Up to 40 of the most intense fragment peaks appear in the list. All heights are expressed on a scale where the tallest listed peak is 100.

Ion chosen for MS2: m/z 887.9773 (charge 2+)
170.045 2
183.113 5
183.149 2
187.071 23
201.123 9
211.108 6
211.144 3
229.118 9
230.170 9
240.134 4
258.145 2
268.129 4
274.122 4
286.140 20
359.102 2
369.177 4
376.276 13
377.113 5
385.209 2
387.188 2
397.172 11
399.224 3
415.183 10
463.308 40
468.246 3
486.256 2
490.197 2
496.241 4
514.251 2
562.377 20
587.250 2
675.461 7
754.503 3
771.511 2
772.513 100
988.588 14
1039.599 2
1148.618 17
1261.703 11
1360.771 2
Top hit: EVGEVLC(cam)TDPLVSK(tmt) - 99%
Molecular formula: C74[13C]4H132N17[15N]O26S; Calculated mass: 1773.9385 Da; Precursor error: +0.8 ppm; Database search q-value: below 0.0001; Organism: Mus musculus; Neutral mass: 1773.940 Da; Order not shown by the fragments: E1-V2, T8-D9
Identified fragments:
183.149  internal PL-CO
187.071  internal GE
201.123  a2
211.108  b2-H2O
211.144  internal PL
229.118  b2
230.170  whole tag
258.145  a3
268.129  b3-H2O
274.122  internal LC(cam)
286.140  b3
359.102  internal C(cam)TD-H2O
376.276  y1
377.113  internal C(cam)TD
385.209  internal VGEV
387.188  a4
397.172  b4-H2O
399.224  internal GEVL
415.183  b4
463.308  y2
486.256  a5
490.197  internal LC(cam)TD
496.241  b5-H2O
514.251  b5
562.377  y3
675.461  y4
754.503  y5-H2O
772.513  y5
988.588  y7
1148.618  y8
1261.703  y9
1360.771  y10

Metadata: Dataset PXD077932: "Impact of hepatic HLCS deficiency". Source species: Mus musculus. The sample: run type: fraction series; material: liver; genotype: Hlcs floxed; time: 24 h fasted; tmt mix: eGFP-injected control and iCre-injected Hlcs liver knockout; fraction: 20. Digestion: trypsin. Peptides were fragmented with HCD and the spectra were recorded on Orbitrap Fusion Lumos.